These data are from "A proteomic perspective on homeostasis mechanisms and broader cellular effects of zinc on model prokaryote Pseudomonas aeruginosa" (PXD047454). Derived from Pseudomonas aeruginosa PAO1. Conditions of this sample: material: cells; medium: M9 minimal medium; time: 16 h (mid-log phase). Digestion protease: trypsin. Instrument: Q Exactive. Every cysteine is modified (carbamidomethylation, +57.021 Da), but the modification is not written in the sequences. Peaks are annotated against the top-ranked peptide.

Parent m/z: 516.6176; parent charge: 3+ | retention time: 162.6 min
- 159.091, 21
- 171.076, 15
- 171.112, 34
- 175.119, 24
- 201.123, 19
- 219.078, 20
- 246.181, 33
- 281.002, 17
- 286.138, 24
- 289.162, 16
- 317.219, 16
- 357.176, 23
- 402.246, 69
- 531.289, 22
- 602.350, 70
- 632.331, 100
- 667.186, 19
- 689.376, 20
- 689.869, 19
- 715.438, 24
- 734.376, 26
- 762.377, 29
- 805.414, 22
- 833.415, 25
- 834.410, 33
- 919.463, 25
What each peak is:
171.112,b2
246.181,y2
286.138,int(LGD)
317.219,y3
357.176,int(ALGD)
602.350,y6
689.376,y15++
715.438,y7
762.377,b9
805.414,a10
833.415,b10
Proposed peptide: GLAGADAALALGDLAVK plus a sodium ion in place of a proton (+21.982 Da), site not determined
Confidence: 40%
Measured neutral mass: 1546.831 Da